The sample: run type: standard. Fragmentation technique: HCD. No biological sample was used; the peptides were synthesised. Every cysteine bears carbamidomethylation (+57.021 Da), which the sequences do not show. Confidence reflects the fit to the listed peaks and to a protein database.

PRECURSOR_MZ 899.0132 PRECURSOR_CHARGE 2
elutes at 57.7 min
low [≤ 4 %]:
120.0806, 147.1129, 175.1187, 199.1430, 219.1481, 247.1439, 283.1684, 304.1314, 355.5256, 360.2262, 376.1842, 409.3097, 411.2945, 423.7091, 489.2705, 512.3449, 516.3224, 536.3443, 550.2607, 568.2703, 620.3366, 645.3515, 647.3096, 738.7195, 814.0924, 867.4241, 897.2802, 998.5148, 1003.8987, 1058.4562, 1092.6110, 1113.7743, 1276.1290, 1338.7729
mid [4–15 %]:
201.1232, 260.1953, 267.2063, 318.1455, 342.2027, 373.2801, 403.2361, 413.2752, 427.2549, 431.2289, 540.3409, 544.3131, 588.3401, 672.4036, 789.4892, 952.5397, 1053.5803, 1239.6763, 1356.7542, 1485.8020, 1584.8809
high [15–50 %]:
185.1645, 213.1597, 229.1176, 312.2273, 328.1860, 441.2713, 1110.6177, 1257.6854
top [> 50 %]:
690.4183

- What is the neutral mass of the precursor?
  1796.012 Da, obtained as 2 × (m/z − 1.00728).

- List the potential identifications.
  LVVEVFGTYVPGYLLK
Assignment confidence: 0.99
Other possibilities: none close

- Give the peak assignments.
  [(120.0806, "immonium F"), (147.1129, "y1"), (185.1645, "a2"), (199.1430, "int. VV"), (201.1232, "int. VE-CO"), (213.1597, "b2"), (219.1481, "int. VF-CO"), (229.1176, "int. VE"), (247.1439, "int. VF"), (260.1953, "y2"), (312.2273, "b3"), (318.1455, "int. PGY"), (328.1860, "int. VVE"), (373.2801, "y3"), (376.1842, "int. EVF"), (413.2752, "a4"), (427.2549, "int. VVEV"), (431.2289, "int. PGYL"), (441.2713, "b4"), (512.3449, "a5"), (536.3443, "y4"), (540.3409, "b5"), (544.3131, "int. PGYLL"), (620.3366, "y11-H2O^2"), (690.4183, "y6"), (789.4892, "y7"), (952.5397, "y8"), (1092.6110, "y10-H2O"), (1110.6177, "y10"), (1239.6763, "y11-H2O"), (1257.6854, "y11"), (1356.7542, "y12"), (1485.8020, "y13"), (1584.8809, "y14")]

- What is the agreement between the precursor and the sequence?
  The m/z calculates to 899.0135, so the error is -0.3 ppm.

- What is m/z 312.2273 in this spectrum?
  The peak at m/z 312.2273 is assigned to b3, which represents the first 3 residues (LVV), charge 1+.